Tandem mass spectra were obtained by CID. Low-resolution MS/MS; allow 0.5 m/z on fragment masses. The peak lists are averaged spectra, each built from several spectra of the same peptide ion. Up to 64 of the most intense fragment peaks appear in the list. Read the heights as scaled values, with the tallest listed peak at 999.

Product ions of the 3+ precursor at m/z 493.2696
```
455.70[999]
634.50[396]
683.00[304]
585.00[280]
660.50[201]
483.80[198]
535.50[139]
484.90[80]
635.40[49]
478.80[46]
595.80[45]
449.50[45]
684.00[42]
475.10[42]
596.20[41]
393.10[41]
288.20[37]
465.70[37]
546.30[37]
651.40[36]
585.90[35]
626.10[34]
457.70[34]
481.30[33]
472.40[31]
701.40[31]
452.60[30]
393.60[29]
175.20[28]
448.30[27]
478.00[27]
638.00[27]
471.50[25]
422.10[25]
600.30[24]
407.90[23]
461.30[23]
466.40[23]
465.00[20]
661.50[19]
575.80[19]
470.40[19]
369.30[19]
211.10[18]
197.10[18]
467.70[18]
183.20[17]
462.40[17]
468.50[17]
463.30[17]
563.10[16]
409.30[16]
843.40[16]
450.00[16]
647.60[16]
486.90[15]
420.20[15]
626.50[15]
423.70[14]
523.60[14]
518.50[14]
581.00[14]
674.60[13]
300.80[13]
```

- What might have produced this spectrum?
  {"IPVVLLNEHC(+57.02)QR": "99%"}

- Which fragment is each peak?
  175.20 y1, 600.30 y4, 422.10 y6++, 478.80 y7++, 535.50 y8++, 585.00 y9++, 634.50 y10++, 683.00 y11++, 455.70 y11+++

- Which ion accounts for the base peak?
  At m/z 455.70: y11+++, corresponding to the last 11 residues (PVVLLNEHCQR), charge 3+.

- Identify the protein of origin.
  Putative ATP-dependent RNA helicase ucp12 (ucp12, O94536), residues 67 to 78.